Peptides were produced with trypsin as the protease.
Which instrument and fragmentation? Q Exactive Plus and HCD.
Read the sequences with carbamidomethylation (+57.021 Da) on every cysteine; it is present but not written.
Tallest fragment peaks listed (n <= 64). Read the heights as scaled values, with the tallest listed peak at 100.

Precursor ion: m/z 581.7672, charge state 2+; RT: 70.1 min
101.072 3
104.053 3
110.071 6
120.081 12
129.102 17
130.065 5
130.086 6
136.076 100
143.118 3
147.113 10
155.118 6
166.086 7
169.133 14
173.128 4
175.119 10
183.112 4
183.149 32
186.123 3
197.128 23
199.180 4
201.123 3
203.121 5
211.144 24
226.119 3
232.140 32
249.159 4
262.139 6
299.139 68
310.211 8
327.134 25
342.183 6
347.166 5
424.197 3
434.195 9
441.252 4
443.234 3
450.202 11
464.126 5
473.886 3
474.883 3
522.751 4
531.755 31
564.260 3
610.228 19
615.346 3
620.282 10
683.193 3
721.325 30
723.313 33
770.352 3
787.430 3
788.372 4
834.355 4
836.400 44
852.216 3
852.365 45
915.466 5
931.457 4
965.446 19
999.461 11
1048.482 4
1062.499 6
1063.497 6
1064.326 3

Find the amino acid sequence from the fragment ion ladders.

From precursor m/z 581.7672 and charge 2+, the neutral mass comes to 1161.520 Da.

y ladder from the C-terminus, baseline water + proton = 19.018:
y1 147.113: +128.095 = K
y2 262.139: +115.026 = D
y4 450.202: +188.063 = a mass that would fit G + M, or S + T
y5 610.228: +160.026 = C(+57.02)
y6 723.313: +113.085 = L/I
y7 836.400: +113.087 = L/I
y8 999.461: +163.061 = Y
Interval from the last y ion to the full peptide (MH+): 163.07 = Y

b series, N-terminal end first, starting from the mass of a proton (1.007):
b2 327.134: +326.127 = possibly Y + Y
b? 770.352: +443.218 = a gap (residues unknown)
Last b -> MH+ - H2O (whole peptide): 374.16 = a gap (residues unknown)

b 770.352 plus y 450.202 differs from the neutral mass plus two protons by 57.02 = G
b 770.352 plus y 262.139 differs from the neutral mass plus two protons by 131.04 = M

It matches YYILCGMDK, which is 1161.520 Da by calculation. These steps cannot tell L from I.

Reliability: near certain, 99%
Peaks accounted for: 104.053 = imm. M | 129.102 = y1-H2O | 130.086 = y1-NH3 | 136.076 = imm. Y | 147.113 = y1 | 262.139 = y2 | 299.139 = a2 | 327.134 = b2 | 450.202 = y4 | 464.126 = internal CGMD | 610.228 = y5 | 723.313 = y6 | 770.352 = b6 | 836.400 = y7 | 999.461 = y8